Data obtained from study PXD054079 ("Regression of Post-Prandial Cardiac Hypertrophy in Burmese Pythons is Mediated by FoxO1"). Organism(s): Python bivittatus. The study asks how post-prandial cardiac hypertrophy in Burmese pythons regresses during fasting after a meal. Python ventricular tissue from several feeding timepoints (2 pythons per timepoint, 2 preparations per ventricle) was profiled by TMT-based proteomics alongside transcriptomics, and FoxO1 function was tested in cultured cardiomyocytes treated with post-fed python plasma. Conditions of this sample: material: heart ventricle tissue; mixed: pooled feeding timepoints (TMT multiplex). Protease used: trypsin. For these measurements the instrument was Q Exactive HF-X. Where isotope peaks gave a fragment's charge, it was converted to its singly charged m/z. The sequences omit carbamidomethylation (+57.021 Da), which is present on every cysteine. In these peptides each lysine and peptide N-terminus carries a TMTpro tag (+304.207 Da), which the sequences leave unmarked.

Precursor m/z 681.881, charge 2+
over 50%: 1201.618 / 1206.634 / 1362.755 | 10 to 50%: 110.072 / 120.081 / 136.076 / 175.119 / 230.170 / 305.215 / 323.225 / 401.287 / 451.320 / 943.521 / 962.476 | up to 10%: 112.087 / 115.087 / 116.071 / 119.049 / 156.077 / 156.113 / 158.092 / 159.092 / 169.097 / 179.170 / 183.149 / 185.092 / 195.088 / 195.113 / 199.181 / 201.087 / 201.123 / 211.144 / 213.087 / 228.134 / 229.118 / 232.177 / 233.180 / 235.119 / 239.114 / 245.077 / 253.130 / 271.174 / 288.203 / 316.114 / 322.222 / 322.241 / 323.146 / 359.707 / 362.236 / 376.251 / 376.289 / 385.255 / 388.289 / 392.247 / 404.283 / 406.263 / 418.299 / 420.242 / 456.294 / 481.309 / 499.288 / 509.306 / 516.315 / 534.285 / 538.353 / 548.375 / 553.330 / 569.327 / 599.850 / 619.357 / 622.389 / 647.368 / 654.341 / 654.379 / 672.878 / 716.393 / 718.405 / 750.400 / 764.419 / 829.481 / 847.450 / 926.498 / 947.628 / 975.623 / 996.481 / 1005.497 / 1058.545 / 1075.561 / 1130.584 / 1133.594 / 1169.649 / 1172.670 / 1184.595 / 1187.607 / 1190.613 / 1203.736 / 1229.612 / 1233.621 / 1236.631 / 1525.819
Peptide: DNLAEDILR (prob. 99%)
Calculated mass: 1361.7475 Da
Intensity explained: 41%
Cleavages seen: 8 of 8
Protein match: Vimentin (VIM, A0A9F2NGZ5)
Position in protein: 167-175
Organism: Python bivittatus
Residues whose order the peaks leave open: none
Identified fragments:
mz,ion
112.087,imm R-NH3
158.092,y1-NH3
175.119,y1
271.174,y2-NH3
288.203,y2
305.215,whole tag
316.114,int AED
392.247,a1
401.287,y3
420.242,b1
499.288,y4-NH3
516.315,y4
534.285,b2
647.368,b3
672.878,precursor-H2O^2
716.393,y6
718.405,b4
829.481,y7
847.450,b5
926.498,y8-NH3
943.521,y8
962.476,b6
1075.561,b7
1362.755,precursor